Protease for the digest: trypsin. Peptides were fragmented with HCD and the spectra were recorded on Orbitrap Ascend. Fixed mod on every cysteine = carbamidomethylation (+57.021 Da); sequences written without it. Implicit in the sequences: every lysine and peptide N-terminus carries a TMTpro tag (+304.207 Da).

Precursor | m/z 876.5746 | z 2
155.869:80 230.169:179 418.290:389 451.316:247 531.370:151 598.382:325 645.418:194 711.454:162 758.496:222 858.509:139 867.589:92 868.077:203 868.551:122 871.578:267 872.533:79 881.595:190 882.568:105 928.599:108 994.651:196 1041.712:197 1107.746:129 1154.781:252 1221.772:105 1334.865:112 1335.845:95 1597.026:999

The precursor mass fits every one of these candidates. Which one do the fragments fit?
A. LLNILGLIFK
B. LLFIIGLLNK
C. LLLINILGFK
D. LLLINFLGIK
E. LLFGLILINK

The answer is A, LLNILGLIFK. The counts of b and y ions that match are 14 for A, 4 for B, 8 for C, 6 for D and 4 for E.

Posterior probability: 99%
Fragment matches:
451.316: y1+
598.382: y2+
711.454: y3+
881.595: y5+
994.651: y6+
1107.746: y7+
1221.772: y8+
1334.865: y9+
418.290: b1+
531.370: b2+
645.418: b3+
758.496: b4+
871.578: b5+
928.599: b6+
1041.712: b7+
1154.781: b8+
867.589: parent-H2O++
868.077: parent-NH3++